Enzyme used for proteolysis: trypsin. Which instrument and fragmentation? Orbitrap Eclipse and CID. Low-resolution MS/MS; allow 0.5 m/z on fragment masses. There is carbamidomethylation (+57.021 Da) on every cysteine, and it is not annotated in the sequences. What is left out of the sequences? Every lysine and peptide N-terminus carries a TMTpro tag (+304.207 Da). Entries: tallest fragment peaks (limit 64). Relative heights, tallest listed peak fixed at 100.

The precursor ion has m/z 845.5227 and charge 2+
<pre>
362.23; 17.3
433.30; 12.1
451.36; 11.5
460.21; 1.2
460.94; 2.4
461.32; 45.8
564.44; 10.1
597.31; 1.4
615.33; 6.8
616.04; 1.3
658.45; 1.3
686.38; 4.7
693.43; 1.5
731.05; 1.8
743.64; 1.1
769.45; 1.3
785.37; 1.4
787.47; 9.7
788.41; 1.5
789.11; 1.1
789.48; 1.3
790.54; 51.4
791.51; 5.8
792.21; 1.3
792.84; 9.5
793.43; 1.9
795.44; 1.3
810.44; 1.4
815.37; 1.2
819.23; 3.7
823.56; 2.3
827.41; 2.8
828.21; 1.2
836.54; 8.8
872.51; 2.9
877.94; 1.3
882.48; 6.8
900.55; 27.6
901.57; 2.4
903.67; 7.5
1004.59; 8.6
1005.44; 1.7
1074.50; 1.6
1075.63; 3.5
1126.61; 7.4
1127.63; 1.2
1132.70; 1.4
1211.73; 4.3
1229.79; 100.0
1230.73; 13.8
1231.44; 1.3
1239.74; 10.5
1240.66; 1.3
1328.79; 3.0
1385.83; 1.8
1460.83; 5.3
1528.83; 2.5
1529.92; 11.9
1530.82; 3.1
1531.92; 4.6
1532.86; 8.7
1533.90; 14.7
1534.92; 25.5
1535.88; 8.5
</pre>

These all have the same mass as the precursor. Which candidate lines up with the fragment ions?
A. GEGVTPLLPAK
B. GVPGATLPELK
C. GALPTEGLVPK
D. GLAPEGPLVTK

Answer: B

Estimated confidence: confident, 99%
Ion assignments:
y(9)	1229.79
y(4)	790.54
b(2)	461.32
b(7)	900.55
b(1)	362.23
y(9)+i	1230.73
a(2) or y(1)-H2O	433.30
y(1)	451.36
b(10)	1239.74
y(2)	564.44
b(6)	787.47
precursor-H2O^2	836.54
y(6)	1004.59
y(5)	903.67
b(9)	1126.61
b(7)-H2O	882.48
y(4)+i	791.51
b(5)	686.38
y(7)	1075.63
y(10)	1328.79
a(7)	872.51
b(7)+i	901.57
y(6)+i	1005.44
y(3)	693.43
b(6)+i	788.41
b(10)+i	1240.66
b(9)+i	1127.63